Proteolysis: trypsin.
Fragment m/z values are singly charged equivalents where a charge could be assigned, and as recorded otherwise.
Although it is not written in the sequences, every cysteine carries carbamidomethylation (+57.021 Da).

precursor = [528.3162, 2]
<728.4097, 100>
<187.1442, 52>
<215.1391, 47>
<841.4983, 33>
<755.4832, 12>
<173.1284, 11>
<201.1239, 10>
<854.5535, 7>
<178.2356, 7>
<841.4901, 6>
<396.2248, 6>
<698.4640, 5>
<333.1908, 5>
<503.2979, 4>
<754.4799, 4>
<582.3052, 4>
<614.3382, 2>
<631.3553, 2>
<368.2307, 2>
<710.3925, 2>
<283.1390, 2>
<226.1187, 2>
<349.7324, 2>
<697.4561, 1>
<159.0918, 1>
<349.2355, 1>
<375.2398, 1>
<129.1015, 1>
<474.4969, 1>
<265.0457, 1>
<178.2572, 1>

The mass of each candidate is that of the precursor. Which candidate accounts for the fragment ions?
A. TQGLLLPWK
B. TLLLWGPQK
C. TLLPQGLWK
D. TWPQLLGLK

Result: C, TLLPQGLWK.

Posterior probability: 99%
Fragment assignments: 129.1015 y1-H2O, 159.0918 immonium W, 187.1442 a2, 215.1391 b2, 226.1187 int. PQ, 283.1390 int. PQG, 333.1908 y2, 396.2248 int. LPQG, 503.2979 y4, 582.3052 int. PQGLW, 631.3553 y5, 728.4097 y6, 841.4901 y7